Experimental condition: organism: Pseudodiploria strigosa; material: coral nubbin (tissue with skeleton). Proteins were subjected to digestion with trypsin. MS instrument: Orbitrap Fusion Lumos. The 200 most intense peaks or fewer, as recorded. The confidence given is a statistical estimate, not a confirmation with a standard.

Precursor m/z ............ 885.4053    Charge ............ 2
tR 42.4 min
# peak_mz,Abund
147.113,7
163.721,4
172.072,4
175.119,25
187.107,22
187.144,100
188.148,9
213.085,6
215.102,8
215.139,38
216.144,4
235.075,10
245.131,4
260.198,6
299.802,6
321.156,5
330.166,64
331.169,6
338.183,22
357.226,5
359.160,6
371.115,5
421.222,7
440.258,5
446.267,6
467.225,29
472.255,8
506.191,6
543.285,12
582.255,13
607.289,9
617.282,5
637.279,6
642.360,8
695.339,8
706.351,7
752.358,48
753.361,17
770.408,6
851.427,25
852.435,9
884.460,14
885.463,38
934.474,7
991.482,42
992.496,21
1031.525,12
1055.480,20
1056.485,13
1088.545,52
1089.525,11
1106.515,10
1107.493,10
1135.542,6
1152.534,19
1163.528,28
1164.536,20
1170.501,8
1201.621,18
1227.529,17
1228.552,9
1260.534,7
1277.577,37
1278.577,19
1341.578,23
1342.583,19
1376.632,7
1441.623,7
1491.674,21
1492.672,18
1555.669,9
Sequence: TIDVNGDGM[Oxidation]VGLDEYR (firm, 99%)
PTMs: oxidation on M9 | Formula: C73H116N20O29S | Intensity explained: 68% | Bonds covered: 13 of 15 | Measured neutral mass: 1768.796 Da | Stretches of unproven order: T1-I2, G8-M9
Ions assigned: 175.12 y1 | 338.18 y2 | 467.23 y3 | 582.26 y4 | 695.34 y5 | 752.36 y6 | 851.43 y7 | 1055.48 y9 | 1170.50 y10 | 1227.53 y11 | 1341.58 y12 | 1555.67 y14 | 215.14 b2 | 330.17 b3 | 543.29 b5 | 321.16 y2-17 | 991.48 y9-64 | 1106.52 y10-64 | 1163.53 y11-64 | 1277.58 y12-64 | 1491.67 y14-64 | 187.14 a2 | 172.07 internal NG | 187.11 internal DV-28 | 215.10 internal DV | 188.15 a2+i | 216.14 b2+i | 331.17 b3+i | 753.36 y6+i | 852.44 y7+i | 1056.49 y9+i | 1164.54 y11-64+i | 1278.58 y12-64+i | 1342.58 y12+i | 1492.67 y14-64+i